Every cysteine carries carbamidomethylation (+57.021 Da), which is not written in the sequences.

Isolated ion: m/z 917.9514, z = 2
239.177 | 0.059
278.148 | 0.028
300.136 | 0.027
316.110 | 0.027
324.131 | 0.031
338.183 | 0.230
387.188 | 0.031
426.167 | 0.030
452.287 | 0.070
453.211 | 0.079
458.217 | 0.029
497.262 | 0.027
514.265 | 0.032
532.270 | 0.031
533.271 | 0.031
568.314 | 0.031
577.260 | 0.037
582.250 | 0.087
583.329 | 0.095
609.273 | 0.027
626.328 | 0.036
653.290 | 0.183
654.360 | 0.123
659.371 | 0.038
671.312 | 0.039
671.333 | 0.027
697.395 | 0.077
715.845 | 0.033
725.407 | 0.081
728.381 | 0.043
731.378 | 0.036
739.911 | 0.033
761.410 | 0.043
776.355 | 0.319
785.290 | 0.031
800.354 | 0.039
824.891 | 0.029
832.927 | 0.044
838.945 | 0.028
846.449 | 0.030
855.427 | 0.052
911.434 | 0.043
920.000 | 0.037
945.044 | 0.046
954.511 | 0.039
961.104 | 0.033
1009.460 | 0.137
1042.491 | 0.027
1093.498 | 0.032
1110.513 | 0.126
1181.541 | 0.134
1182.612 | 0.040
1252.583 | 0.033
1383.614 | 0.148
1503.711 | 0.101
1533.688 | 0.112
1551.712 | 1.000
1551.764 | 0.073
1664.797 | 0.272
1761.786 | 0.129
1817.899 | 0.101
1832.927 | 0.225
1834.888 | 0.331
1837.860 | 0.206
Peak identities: 338.183 -> y2, 453.211 -> y3, 582.250 -> y4, 653.290 -> y5, 1009.460 -> y8, 1110.513 -> y9, 1181.541 -> y10, 1252.583 -> y11, 1383.614 -> y12, 1551.712 -> y14, 776.355 -> y14(2+), 1664.797 -> y15, 452.287 -> b5, 583.329 -> b6, 654.360 -> b7, 725.407 -> b8, 954.511 -> b10, 1182.612 -> b12, 1093.498 -> y9-NH3, 1533.688 -> y14-H2O, 300.136 -> int PAM
Possible identities:
1. VALPAMAATQEVAEDYR	confident, 99%
Molecular formula: C79H127N21O27S; Precursor error: -2.6 ppm; Matched intensity: 58%; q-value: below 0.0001; Protein: Error-prone DNA polymerase (dnaE2, B8H427); Protein positions: 921-937; Protein's organism: Caulobacter vibrioides; Precursor neutral mass: 1833.888 Da; Order taken from the database: V1-A2, P4-A5, E11-V12, Y16-R17

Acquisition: The sample material stems from Caulobacter vibrioides NA1000. Sample details: strain: NA1000; material: whole cells. Proteolysis was carried out with trypsin. Instrument used: timsTOF Pro.